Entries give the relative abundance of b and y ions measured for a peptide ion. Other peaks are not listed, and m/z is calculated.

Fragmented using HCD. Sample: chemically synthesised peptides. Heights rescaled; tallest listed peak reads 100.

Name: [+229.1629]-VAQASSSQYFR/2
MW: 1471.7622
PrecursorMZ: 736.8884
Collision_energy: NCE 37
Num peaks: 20
175.119 79 y1
322.187 14 y2
329.239 100 b1
400.276 54 b2
485.251 11 y3
528.334 55 b3
599.371 39 b4
613.309 8 y4
686.403 32 b5
700.341 9 y5
773.435 21 b6
787.373 10 y6
860.468 20 b7
874.405 22 y7
945.442 30 y8
988.526 35 b8
1073.501 26 y9
1144.538 78 y10
1151.589 11 b9
1298.658 16 b10

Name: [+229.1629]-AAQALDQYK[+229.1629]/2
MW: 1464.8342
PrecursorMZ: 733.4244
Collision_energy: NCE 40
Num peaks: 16
301.207 89 b1
372.244 72 b2
376.276 66 y1
500.303 100 b3
539.339 46 y2
571.340 78 b4
667.398 72 y3
684.424 30 b5
782.425 41 y4
799.451 97 b6
895.509 23 y5
927.510 30 b7
966.546 25 y6
1090.573 9 b8
1094.604 7 y7
1165.641 15 y8

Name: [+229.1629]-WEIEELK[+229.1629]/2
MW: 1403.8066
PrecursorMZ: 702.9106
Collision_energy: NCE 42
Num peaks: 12
376.276 69 y1
416.250 52 b1
489.360 43 y2
545.292 100 b2
618.402 24 y3
658.376 27 b3
747.445 18 y4
787.419 32 b4
860.529 14 y5
916.461 27 b5
989.572 10 y6
1029.545 7 b6

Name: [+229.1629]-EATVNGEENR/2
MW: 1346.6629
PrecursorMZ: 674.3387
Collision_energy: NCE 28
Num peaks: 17
175.119 26 y1
289.162 100 y2
359.213 38 b1
418.204 29 y3
430.250 19 b2
531.298 25 b3
604.269 8 y5
630.366 32 b4
718.311 15 y6
744.409 21 b5
801.430 11 b6
817.380 12 y7
918.428 18 y8
930.473 46 b7
989.465 43 y9
1059.516 67 b8
1173.558 26 b9

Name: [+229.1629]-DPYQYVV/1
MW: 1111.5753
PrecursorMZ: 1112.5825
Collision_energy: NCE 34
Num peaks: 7
345.197 100 b1
442.250 12 b2
605.313 22 b3
733.372 44 b4
768.393 1 y6
896.435 19 b5
995.504 6 b6

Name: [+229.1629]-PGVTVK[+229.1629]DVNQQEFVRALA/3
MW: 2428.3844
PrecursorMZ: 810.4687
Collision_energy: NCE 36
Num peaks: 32
203.139 5 y2
327.223 2 b1
384.244 18 b2
430.277 13 y4
483.313 25 b3
520.847 18 b6^2
529.346 9 y5
578.361 100 b7^2
584.361 15 b4
627.895 24 b8^2
676.414 22 y6
683.429 9 b5
684.916 26 b9^2
748.945 20 b10^2
805.457 21 y7
812.975 14 b11^2
873.989 6 y13^2
877.496 33 b12^2
923.523 6 y14^2
933.515 8 y8
951.030 11 b13^2
974.047 12 y15^2
1000.565 11 b14^2
1023.581 4 y16^2
1052.092 6 y17^2
1061.574 9 y9
1078.615 3 b15^2
1114.134 2 b16^2
1155.714 2 b7
1175.617 13 y10
1274.685 25 y11
1389.712 8 y12

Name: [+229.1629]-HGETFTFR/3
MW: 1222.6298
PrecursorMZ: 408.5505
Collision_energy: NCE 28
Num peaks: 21
175.119 18 y1
184.118 55 b1^2
212.121 4 y3^2
212.629 29 b2^2
277.150 100 b3^2
285.655 10 y4^2
322.187 27 y2
327.674 47 b4^2
336.179 4 y5^2
367.229 29 b1
401.208 3 b5^2
423.235 84 y3
424.251 33 b2
451.732 1 b6^2
553.293 28 b3
570.303 38 y4
654.341 14 b4
671.351 27 y5
800.394 2 y6
801.409 2 b5
857.415 2 y7

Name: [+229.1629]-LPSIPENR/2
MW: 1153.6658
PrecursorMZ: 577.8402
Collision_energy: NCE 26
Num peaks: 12
175.119 8 y1
289.162 49 y2
343.254 78 b1
406.717 3 y7^2
515.257 7 y4
527.339 2 b3
628.341 1 y5
640.423 23 b4
715.373 1 y6
812.426 100 y7
866.518 40 b6
980.561 7 b7

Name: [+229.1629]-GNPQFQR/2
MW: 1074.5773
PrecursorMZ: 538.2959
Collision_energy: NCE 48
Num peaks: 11
175.119 45 y1
287.192 24 b1
303.178 6 y2
401.235 100 b2
450.246 6 y3
498.287 10 b3
578.305 2 y4
626.346 28 b4
675.357 16 y5
773.414 3 b5
789.400 2 y6

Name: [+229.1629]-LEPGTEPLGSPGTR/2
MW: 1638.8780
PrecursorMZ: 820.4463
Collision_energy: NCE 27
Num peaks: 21
175.119 7 y1
343.254 32 b1
430.241 12 y4
472.297 100 b2
517.273 3 y5
569.350 2 b3
574.294 4 y6
584.801 4 y12^2
626.371 2 b4
727.419 5 b5
784.431 32 y8
856.461 27 b6
913.474 2 y9
1014.521 1 y10
1066.598 3 b8
1071.543 2 y11
1123.620 2 b9
1168.596 46 y12
1210.652 7 b10
1297.638 8 y13
1465.774 1 b13

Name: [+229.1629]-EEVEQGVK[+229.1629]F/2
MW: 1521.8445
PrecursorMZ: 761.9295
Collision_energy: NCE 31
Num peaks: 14
359.213 43 b1
488.255 68 b2
523.344 59 y2
587.324 45 b3
622.413 11 y3
679.390 100 b8^2
716.366 50 b4
807.493 32 y5
844.425 32 b5
901.446 30 b6
936.535 32 y6
1000.515 32 b7
1035.604 22 y7
1164.646 19 y8

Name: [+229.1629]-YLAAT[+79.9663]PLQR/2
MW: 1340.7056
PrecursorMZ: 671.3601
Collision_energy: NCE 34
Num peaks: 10
175.119 28 y1
303.178 8 y2
393.234 26 b1
416.262 1 y3
506.318 21 b2
513.314 100 y4
577.355 19 b3
648.392 13 b4
836.403 1 y7
949.487 1 y8

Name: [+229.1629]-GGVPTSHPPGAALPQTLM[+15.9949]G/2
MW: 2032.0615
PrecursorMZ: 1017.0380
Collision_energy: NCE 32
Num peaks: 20
223.075 14 y2
336.159 5 y3
344.213 5 b2
437.206 7 y4
443.282 44 b3
594.322 12 b11^2
629.841 39 b12^2
641.382 7 b5
662.318 58 y6
686.383 61 b13^2
728.414 19 b6
775.402 7 y7
798.938 19 b15^2
849.462 19 b16^2
865.473 100 b7
906.004 19 b17^2
979.522 16 b18^2
1168.603 30 y12
1258.674 11 b12
1371.758 33 b13